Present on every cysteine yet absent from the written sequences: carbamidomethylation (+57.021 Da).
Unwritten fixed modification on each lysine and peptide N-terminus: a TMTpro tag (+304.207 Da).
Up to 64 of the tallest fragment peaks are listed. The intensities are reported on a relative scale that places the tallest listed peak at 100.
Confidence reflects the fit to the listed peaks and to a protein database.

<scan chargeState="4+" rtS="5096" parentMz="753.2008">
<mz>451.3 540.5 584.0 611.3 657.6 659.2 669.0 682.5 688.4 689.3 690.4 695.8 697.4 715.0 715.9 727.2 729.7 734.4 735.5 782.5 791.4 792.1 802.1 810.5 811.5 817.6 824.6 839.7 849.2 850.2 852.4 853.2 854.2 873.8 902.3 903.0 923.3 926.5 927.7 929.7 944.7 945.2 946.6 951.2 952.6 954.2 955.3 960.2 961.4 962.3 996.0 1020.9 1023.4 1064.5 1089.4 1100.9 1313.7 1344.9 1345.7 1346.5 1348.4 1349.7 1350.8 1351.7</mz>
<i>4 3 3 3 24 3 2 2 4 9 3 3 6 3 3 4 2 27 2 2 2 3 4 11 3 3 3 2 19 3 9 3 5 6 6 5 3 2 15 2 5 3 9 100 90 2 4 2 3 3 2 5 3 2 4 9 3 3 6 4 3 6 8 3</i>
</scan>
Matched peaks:
- 451.3: y1
- 1313.7: y6
- 657.6: y6++
- 1100.9: y11++
- 734.4: y11+++
- 697.4: b4
- 810.5: b5
- 727.2: b8++
- 849.2: b10++
- 951.2: b12++
- 811.5: b5 isotope
Possible peptides:
  STGFIPIKEDFGPEKK (near certain, 99%)
Calculated monoisotopic mass: 3008.7693 Da | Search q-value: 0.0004 | Protein match: Microtubule-associated protein 1B (Map1b, P14873) | Neutral mass: 3008.774 Da | Order not fixed by the main ion series: S1-F4, P6-K8, E9-D10, F11-G12, P13-K15

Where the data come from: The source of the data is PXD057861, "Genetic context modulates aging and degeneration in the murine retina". The analysed material came from Mus musculus. Sample details: material: retina; mixed conditions: nine mouse strains at 4, 12 and 18 months, both sexes, plus pooled carrier channel. The proteins underwent trypsin digestion. Mass spectrometer: Orbitrap Eclipse. Fragmentation method: CID. Fragments were measured at unit resolution, so match them within 0.5 m/z.